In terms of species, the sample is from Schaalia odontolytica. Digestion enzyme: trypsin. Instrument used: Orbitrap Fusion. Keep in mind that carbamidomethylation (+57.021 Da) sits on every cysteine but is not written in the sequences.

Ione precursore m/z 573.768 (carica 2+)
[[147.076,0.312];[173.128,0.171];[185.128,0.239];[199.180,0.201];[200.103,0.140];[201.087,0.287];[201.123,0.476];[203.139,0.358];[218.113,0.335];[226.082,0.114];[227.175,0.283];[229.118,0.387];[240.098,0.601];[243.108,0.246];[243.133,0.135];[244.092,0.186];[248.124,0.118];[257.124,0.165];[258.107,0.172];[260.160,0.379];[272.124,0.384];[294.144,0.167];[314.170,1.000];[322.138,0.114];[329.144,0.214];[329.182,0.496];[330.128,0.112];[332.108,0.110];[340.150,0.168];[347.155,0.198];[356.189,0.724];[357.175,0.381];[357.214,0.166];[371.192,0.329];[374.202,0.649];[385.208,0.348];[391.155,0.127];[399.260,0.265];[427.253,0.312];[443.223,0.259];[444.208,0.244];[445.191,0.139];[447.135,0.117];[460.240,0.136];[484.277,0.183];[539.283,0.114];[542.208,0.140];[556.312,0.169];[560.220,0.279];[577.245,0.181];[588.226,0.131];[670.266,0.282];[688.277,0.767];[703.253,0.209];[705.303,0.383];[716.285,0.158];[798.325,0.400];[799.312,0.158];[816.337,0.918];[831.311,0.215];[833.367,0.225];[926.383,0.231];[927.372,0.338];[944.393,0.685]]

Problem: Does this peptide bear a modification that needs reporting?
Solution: None.

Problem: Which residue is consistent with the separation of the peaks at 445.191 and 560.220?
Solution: Subtraction gives 115.029, which matches the residue mass of aspartate (D) (115.027).

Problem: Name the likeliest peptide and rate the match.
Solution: IDTDDQQQLA (prob. 99%)

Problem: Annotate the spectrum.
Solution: y3-NH3 at 314.170, b7 at 816.337, b6 at 688.277, b8 at 944.393, a2 at 201.123, b7-H2O at 798.325, b2 at 229.118, y2 at 203.139, b8-NH3 at 927.372, b6-H2O at 670.266, b5 at 560.220, y2-H2O at 185.128, b8-H2O at 926.383, b7-NH3 at 799.312, b5-H2O at 542.208, b4 at 445.191, internal DTDD at 447.135, internal DTD at 332.108